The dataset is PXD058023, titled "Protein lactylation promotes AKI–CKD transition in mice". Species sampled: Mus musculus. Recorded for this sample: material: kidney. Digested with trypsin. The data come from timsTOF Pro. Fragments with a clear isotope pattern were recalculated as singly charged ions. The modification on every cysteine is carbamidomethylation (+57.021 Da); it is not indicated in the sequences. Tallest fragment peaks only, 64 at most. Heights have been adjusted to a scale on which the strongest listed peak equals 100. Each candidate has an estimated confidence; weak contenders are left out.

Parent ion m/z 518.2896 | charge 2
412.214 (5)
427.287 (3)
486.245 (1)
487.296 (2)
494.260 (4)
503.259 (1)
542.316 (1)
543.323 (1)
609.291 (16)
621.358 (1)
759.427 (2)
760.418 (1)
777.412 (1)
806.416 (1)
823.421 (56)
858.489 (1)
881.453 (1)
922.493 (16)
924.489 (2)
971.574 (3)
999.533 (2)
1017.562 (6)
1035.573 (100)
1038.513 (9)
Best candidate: IVK[hydroxyisobutyryl]DLM[Oxidation]SK (fairly confident)
Modified residues: hydroxyisobutyrylation on K3 and oxidation on M6
Elemental formula: C45H82N10O15S
Error: -3.4 ppm
Explained intensity: 86%
Bonds covered: 4 of 7
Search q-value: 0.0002
Order not shown by the fragments: L5-K8
Fragment annotation:
mz,ion
494.260,y4
609.291,y5
823.421,y6
412.214,y6(2+)
922.493,y7
427.287,b3
542.316,b4
759.427,y6-CH4SO
858.489,y7-CH4SO
1035.573,precursor